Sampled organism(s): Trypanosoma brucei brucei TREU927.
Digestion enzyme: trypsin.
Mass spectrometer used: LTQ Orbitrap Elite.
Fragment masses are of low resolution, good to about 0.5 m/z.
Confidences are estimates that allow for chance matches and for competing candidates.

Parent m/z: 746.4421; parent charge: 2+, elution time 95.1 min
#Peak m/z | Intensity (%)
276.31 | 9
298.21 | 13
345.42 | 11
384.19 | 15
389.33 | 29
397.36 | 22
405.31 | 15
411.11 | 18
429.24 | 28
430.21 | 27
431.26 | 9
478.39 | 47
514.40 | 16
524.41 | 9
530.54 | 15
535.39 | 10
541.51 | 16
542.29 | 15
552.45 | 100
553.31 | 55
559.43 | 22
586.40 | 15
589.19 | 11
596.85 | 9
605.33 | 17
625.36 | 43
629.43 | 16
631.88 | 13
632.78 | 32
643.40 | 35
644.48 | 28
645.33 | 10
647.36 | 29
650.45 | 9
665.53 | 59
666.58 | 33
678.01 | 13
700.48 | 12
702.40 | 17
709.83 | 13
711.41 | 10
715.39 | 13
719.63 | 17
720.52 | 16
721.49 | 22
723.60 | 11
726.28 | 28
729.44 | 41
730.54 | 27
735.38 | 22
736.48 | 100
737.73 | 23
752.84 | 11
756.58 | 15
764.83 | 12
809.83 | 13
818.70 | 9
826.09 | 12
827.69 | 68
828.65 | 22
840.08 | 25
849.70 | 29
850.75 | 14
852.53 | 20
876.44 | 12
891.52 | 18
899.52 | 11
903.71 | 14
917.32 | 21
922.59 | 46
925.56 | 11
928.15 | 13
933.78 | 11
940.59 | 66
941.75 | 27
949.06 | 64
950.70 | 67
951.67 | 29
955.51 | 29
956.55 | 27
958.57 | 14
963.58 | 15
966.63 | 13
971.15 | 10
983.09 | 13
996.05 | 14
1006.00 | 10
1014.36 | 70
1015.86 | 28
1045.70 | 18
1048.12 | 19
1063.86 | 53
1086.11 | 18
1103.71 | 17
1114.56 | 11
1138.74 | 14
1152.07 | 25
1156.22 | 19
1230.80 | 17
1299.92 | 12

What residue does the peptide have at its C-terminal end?
The residue is arginine (R).

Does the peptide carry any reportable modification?
No, there is none to report.

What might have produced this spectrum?
DSLLITLALYTLR
Estimated probability: 99%

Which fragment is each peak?
ion	m/z
b3-H2O	298.21
y3	389.33
b4	429.24
a5	514.40
b5-H2O	524.41
y4-NH3	535.39
y4	552.45
y10++	589.19
b6	643.40
y5	665.53
y5 13C	666.58
y6	736.48
precursor-H2O++	737.73
b7	756.58
b8	827.69
b8 13C	828.65
y7	849.70
y7 13C	850.75
b9-H2O	922.59
b9	940.59
b9 13C	941.75
y8	950.70
y8 13C	951.67
y9	1063.86
b10	1103.71
b12-H2O	1299.92